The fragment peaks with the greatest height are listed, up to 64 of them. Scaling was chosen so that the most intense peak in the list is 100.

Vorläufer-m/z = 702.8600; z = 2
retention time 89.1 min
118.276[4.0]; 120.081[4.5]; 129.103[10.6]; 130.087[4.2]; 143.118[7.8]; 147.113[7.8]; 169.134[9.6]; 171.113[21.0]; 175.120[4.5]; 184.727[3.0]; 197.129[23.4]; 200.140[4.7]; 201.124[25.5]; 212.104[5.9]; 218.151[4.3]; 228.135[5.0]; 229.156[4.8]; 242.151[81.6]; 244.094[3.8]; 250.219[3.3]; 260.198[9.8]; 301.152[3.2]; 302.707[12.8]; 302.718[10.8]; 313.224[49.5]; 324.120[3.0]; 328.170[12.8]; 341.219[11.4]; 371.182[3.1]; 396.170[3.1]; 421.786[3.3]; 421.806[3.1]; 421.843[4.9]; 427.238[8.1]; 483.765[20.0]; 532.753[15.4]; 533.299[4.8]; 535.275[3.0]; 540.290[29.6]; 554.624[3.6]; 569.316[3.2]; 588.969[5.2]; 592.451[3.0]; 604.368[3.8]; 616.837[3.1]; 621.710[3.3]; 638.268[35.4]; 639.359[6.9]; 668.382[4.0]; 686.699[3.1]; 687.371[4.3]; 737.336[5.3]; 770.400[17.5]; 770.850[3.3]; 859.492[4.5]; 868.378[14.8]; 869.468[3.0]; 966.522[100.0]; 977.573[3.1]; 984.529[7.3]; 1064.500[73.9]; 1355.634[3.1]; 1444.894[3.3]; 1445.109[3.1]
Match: IGAVPVMVPAQS[Phospho]R
How sure: 99%
PTMs: phosphorylation on S12
Chemical formula: C58H102N17O19PS
Precursor error: +4.1 ppm
Bonds covered: 7 of 12
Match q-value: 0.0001
Residues the ladder does not order: I1-G2, P5-V6, P9-S12
Fragment assignments:
  143.12 a2
  169.13 int(VP-CO)
  171.11 b2
  175.12 y1
  197.13 int(VP)
  228.14 int(GAV)
  242.15 b3
  313.22 a4
  328.17 int(PVM)
  341.22 b4
  427.24 int(VPVM)
  483.77 y9-H3PO4^2+
  532.75 y9^2+
  533.30 y10-H3PO4^2+
  540.29 y5-H3PO4
  638.27 y5
  639.36 y6-H3PO4
  668.38 b7
  737.34 y6
  770.40 y7-H3PO4
  868.38 y7
  869.47 y8-H3PO4
  966.52 y9-H3PO4
  1064.50 y9

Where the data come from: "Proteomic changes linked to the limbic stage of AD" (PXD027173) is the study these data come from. The sample derives from Homo sapiens. Cryostat sections lysed in SDS/DTT, alkylated, ethanol precipitated; lysines chemically acetylated with NAS-d3 for global/acetylome, or Fe(III)-IMAC phosphopeptide enrichment; tryptic digestion; nanoLC C18 on Q Exactive HF-X, top20 or top15 DDA. Recorded for this sample: material: brain tissue, perirhinal cortex; clinical group: Alzheimer's disease (Braak stage III-IV); extract: Fe(III)-IMAC phosphopeptide enrichment. The sample was digested using trypsin. Peptides were fragmented with HCD.